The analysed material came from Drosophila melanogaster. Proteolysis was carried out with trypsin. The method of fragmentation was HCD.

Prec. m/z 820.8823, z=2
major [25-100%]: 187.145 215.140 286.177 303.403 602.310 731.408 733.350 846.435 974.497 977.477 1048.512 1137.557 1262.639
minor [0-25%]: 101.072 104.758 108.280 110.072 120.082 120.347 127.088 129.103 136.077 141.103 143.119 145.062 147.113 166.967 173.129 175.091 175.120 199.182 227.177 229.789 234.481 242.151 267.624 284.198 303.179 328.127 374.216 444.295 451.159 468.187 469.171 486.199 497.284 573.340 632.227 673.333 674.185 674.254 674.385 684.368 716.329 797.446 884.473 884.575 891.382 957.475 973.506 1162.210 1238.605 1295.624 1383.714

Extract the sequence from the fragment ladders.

A precursor at m/z 820.8823 with charge 2+ means a neutral mass of 1639.750 Da.

y series from the C-terminal end, starting value H2O + H+ (19.018):
y1 175.120: +156.102 = R
y2 303.179: +128.059 = Q
y3 374.216: +71.037 = A
y5 602.310: +228.094 = a gap consistent with D + L/I, or E + V, or M + P, or N + N
y6 733.350: +131.040 = M
y7 846.435: +113.085 = L/I
y8 974.497: +128.062 = Q
y9 1137.557: +163.060 = Y
y10 1238.605: +101.048 = T
y11 1295.624: +57.019 = G
Delta mass, final y ion to intact peptide (MH+): 345.13 = a gap of unknown composition

Combined: [345.13]GTYQLM[228.094]AQR. These steps give only the mass of each gap. L stands for leucine or isoleucine, which have the same mass.

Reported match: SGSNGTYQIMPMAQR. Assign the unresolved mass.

345.13 = SGSN (calculated 345.128)
228.094 = PM (calculated 228.093)
Whole peptide: calculated 1639.745 Da, measured 1639.750.

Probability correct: 99%
Peak assignments:
101.072	Q immonium
136.077	Y immonium
145.062	b2
175.120	y1
303.179	y2
328.127	b4-H2O
374.216	y3
486.199	b6-H2O
602.310	y5
716.329	y6-NH3
733.350	y6
846.435	y7
891.382	b9-NH3
957.475	y8-NH3
974.497	y8
1137.557	y9
1238.605	y10
1295.624	y11